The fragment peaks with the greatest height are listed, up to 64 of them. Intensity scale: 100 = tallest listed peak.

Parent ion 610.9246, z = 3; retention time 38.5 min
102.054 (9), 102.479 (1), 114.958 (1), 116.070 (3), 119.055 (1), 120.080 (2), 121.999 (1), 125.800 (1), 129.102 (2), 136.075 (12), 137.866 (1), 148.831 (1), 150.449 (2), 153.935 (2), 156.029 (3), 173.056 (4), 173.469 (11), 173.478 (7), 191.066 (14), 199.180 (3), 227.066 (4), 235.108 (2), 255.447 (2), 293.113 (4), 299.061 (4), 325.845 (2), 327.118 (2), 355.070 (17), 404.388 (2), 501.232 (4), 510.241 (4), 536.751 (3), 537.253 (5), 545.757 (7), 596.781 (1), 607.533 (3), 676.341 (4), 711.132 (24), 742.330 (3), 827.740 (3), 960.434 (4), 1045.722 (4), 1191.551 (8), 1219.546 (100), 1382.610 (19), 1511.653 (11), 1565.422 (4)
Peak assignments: 191.07 (y(2)), 510.24 (b(9) 2+), 545.76 (b(10) 2+), 1219.55 (b(11)), 1382.61 (b(12)), 1511.65 (b(13)), 173.06 (y(2)-H2O), 501.23 (b(9)-H2O 2+), 536.75 (b(10)-H2O 2+), 1191.55 (a(11)), 235.11 (int. FS), 293.11 (int. EY), 102.05 (imm(E)), 120.08 (imm(F)), 136.08 (imm(Y))
Interpretation: GTFAHRDFSAEYEEDG
Posterior probability: 0.90
Other possibilities: -
PTMs: none
Chemical formula: C79H107N21O30
Intensity explained: 61%
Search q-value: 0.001
Protein match: Apolipoprotein B-100 (APOB, P04114)
Location: 3947-3962
Taxon: Homo sapiens
Neutral mass: 1829.752 Da
Order not fixed by the main ion series: G1-S9, D15-G16

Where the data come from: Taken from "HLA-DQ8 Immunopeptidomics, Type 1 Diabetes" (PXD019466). The sample material stems from Homo sapiens. Sample conditions: material: B lymphoblastoid cells (EBV-transformed), HLA-DQ8 immunopurified peptides; extract: anti-HLA-DQ immunoaffinity, acid elution. The peptides under study were measured in the absence of a protease digestion step. MS/MS acquired on Orbitrap Fusion.